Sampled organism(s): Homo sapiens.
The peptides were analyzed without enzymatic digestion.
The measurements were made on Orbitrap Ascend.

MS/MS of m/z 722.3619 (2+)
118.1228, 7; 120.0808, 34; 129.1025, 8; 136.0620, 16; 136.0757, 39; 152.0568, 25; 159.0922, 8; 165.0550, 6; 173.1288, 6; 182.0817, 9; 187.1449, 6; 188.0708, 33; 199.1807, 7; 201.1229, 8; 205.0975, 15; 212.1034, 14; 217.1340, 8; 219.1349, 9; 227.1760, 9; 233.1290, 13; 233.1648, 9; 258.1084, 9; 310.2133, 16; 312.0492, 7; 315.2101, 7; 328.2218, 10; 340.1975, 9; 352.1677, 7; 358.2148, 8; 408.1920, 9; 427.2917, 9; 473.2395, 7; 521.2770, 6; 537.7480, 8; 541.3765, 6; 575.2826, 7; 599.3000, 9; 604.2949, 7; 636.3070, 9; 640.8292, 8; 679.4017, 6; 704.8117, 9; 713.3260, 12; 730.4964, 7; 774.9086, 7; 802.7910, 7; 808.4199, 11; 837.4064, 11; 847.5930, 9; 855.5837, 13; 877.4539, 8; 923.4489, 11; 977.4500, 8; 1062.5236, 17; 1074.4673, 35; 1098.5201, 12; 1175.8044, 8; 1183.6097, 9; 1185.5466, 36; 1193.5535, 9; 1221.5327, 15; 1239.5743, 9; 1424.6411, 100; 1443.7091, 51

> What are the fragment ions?
120.08 is immonium F, 136.08 is immonium Y, 201.12 is y(2)-H2O, 219.13 is y(2), 233.13 is a(2), 340.20 is int PNK, 358.21 is int PFL, 408.19 is b(3), 473.24 is int PFLD, 521.28 is b(4), 604.29 is b(10)-H2O^2, 636.31 is b(5), 640.83 is y(11)^2, 808.42 is y(7), 923.45 is y(8), 1062.52 is b(9), 1183.61 is y(10), 1443.71 is precursor

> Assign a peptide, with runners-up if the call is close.
YPFLDSPNKYSL
Assignment confidence: 99%